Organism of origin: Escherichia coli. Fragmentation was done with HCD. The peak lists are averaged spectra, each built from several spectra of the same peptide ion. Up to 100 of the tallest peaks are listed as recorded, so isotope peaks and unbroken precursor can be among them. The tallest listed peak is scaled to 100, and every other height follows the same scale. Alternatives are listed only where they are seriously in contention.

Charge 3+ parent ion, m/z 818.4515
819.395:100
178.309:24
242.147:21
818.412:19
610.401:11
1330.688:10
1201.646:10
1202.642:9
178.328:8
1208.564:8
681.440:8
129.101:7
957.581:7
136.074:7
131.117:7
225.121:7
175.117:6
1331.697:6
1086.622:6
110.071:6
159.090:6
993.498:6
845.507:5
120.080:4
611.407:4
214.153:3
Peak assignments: 610.401 [y5] | 681.440 [y6] | 957.581 [y8] | 1086.622 [y9] | 1201.646 [y10] | 1330.688 [y11] | 242.147 [b2] | 129.101 [y1-H2O] | 225.121 [b2-NH3] | 214.153 [a2] | 136.074 [Y immonium] | 611.407 [y5 isotope] | 1202.642 [y10 isotope] | 1331.697 [y11 isotope]
Match: LQINSNVLQIEN[Deamidated]ELYAPIRPK
Est. probability: 90%
Theoretical neutral mass: 2452.3326 Da | Explained intensity: 36% | Organism: Escherichia coli